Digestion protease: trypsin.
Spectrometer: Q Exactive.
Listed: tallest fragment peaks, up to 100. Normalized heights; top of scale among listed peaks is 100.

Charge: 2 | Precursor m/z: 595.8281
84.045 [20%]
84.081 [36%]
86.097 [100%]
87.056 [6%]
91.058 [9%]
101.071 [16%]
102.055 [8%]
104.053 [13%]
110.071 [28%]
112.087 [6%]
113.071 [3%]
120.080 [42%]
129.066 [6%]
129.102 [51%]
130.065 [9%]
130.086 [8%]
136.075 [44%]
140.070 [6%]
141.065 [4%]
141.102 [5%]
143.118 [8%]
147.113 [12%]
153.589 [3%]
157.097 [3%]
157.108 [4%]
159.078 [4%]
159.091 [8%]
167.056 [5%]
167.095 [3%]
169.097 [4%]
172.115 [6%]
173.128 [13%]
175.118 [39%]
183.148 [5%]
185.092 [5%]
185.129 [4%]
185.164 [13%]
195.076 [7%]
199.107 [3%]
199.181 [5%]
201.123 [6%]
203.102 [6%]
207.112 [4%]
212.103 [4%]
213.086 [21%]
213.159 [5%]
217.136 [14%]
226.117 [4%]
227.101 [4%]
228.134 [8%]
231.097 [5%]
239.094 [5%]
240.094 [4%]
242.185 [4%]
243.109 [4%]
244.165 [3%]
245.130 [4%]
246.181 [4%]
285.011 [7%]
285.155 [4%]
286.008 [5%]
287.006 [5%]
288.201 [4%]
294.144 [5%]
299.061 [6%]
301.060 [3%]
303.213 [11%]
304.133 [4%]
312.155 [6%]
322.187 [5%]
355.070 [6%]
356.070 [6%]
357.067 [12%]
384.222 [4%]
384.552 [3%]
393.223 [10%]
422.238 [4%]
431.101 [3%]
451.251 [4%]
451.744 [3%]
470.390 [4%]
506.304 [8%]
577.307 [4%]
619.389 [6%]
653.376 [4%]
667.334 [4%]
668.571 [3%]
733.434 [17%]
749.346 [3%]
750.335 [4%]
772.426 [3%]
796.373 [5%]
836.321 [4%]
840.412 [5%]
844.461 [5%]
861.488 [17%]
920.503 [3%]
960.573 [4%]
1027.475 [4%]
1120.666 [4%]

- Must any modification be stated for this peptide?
  None to report.

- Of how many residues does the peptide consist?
  Residues: 10.

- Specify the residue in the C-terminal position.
  Arginine (R)

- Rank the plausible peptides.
  ETVQNLLAFR (confidence 99%)

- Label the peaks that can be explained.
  {"175.12": "y1+", "322.19": "y2+", "393.22": "y3+", "506.30": "y4+", "619.39": "y5+", "733.43": "y6+", "861.49": "y7+", "231.10": "b2+", "157.11": "y1-H2O+", "844.46": "y7-NH3+", "213.09": "b2-H2O+", "312.16": "b3-H2O+", "667.33": "b6-H2O+", "102.06": "a1+", "203.10": "a2+", "84.05": "imm E-H2O", "86.10": "imm L/I", "87.06": "imm N", "101.07": "imm Q", "112.09": "imm R-NH3", "120.08": "imm F"}